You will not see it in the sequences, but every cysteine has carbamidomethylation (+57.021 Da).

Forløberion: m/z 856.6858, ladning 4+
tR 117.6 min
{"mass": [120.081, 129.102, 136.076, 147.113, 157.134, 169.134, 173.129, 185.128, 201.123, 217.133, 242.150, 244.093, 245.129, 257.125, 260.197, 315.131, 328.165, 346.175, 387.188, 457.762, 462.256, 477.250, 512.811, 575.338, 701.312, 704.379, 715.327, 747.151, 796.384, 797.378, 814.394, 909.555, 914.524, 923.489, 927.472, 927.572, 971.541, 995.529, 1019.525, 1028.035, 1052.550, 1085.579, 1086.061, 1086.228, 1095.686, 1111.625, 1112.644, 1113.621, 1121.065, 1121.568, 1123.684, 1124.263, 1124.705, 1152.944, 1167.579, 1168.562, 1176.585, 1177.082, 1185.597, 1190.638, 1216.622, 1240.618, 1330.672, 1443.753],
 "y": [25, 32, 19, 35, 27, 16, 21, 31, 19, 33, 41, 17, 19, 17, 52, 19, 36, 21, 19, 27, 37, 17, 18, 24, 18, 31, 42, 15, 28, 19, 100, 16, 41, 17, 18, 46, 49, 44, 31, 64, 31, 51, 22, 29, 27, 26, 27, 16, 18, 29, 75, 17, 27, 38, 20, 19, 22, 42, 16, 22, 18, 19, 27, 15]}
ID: LADQTDAVLQQADPITHYLNMNGPLEISDLK - 0.99
Modifications: none
Monoisotopic mass: 3422.7028 Da
Error: +3.3 ppm
Matched intensity: 59%
Backbone bonds with an ion: 17 of 30
Protein match: LOW QUALITY PROTEIN: baculoviral IAP repeat-containing protein 6-like (LOC113492500, A0A7E5VBV7)
Residues: 639-669
Species: Trichoplusia ni
Residues the ladder does not order: L1-A2, D3-A7, A12-D13, P14-Y18, P24-L25, S28-D29
Ion assignments: 147.11 [y1], 260.20 [y2], 462.26 [y4], 575.34 [y5], 704.38 [y6], 914.52 [y8], 457.76 [y8++], 971.54 [y9], 1085.58 [y10], 1216.62 [y11], 1330.67 [y12], 1443.75 [y13], 1028.04 [y18++], 1121.07 [y20++], 185.13 [b2], 715.33 [b7], 814.39 [b8], 927.47 [b9], 129.10 [y1-H2O], 1019.53 [y18-NH3++], 1176.59 [y21-NH3++], 1240.62 [y22-NH3++], 796.38 [b8-H2O], 797.38 [b8-NH3], 157.13 [a2], 173.13 [int IS-CO], 201.12 [int IS], 242.15 [int LQ], 244.09 [int DQ], 257.13 [int QQ], 315.13 [int ADQ], 387.19 [int TDAV], 136.08 [imm. Y], 1121.57 [y20++ M+1], 1177.08 [y21-NH3++ M+1]

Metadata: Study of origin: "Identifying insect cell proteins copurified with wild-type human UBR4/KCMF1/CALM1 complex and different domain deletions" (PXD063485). Sample source (organism): Trichoplusia ni. Sample conditions: strain: High Five cells; material: purified recombinant human UBR4/KCMF1/CALM1 complex with copurified insect proteins; extract: HisTrap affinity and size-exclusion purification. Digested with trypsin. Acquisition details: instrument Orbitrap Exploris 480, fragmentation HCD.